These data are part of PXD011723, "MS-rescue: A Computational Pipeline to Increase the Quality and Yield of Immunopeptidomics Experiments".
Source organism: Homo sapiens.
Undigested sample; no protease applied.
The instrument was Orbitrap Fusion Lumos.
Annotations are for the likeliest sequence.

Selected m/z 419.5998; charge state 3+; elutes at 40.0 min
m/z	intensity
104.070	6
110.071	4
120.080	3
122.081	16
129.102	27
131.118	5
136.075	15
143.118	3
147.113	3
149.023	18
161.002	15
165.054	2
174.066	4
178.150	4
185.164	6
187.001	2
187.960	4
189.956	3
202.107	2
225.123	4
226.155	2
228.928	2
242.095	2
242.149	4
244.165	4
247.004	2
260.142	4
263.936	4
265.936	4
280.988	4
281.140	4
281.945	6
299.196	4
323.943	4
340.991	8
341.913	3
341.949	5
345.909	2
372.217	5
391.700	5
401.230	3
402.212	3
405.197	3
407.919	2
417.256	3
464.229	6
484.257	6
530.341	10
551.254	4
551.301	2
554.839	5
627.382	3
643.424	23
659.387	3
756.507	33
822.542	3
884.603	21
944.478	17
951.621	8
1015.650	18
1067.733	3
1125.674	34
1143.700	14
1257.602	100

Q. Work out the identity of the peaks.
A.
147.113	y1 +K
417.256	y3 +RN
530.341	y4 +L
643.424	y5 +I
756.507	y6 +I
884.603	y7 +K
1015.650	y8 +M
1143.700	y9 +Q
242.149	b2 +IQ
129.102	y1-H2O
225.123	b2-NH3
484.257	b4-NH3

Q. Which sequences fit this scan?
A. IQMKIILRNK
Estimated probability: 99%
Alternatives: none in contention

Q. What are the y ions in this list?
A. y1, y3, y4, y5, y6, y7, y8 and y9.

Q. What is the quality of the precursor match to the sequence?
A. Error in ppm: -1.8 (calculated m/z 419.6006).

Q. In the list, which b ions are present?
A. b2.

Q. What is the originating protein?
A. Palmitoyltransferase ZDHHC6 (ZDHHC6, Q9H6R6), residues 226 to 235.